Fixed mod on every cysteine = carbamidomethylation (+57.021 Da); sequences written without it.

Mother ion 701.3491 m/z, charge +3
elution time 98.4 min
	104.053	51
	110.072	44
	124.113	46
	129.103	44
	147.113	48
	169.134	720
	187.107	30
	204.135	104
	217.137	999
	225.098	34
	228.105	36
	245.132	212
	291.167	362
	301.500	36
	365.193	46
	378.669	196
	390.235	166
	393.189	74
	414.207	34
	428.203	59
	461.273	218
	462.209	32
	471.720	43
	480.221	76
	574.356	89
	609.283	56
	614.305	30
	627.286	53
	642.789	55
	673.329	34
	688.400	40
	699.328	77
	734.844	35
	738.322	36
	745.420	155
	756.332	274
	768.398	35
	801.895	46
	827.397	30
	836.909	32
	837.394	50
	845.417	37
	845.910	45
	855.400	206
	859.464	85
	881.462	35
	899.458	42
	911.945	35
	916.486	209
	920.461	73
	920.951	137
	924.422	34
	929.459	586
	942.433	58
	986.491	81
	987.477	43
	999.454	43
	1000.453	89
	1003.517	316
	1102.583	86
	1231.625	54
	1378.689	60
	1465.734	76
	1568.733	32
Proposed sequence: IMPASHSFEVSGNGNLAVSGK
Assignment confidence: very high, 99%
Modified residues: none
Elemental formula: C90H144N26O30S
Monoisotopic mass: 2101.0262 Da
Precursor mass error: -0.4 ppm
Matched intensity: 69%
Bonds covered: 18 of 20
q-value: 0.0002
From protein: Fatty acid synthase (FASN, P12276)
Position in protein: 937-957
Taxon: Gallus gallus
Order not shown by the fragments: I1-M2, P3-A4
Peak assignments: M immonium (104.053), H immonium (110.072), y1-H2O (129.103), y1 (147.113), y2-NH3 (187.107), y2 (204.135), a2 (217.137), SH internal (225.098), b2 (245.132), y3 (291.167), y4 (390.235), PASH internal (393.189), y5 (461.273), PASHS internal (480.221), y6 (574.356), PASHSF internal (627.286), y7 (688.400), y8 (745.420), b15-NH3(2+) (756.332), y16(2+) (801.895), y17(2+) (845.417), y9 (859.464), y10-NH3 (899.458), y10 (916.486), y19-H2O(2+) (920.461), y19-NH3(2+) (920.951), y19(2+) (929.459), y11-NH3 (986.491), b9 (1000.453), y11 (1003.517), y12 (1102.583), y13 (1231.625), y14 (1378.689), y15 (1465.734)

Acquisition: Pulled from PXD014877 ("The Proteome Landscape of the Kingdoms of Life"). Conditions of this sample: organism: Gallus gallus; fraction: high-pH fraction 7. The sample was digested using trypsin. Mass spectrometer Q Exactive, fragmentation HCD.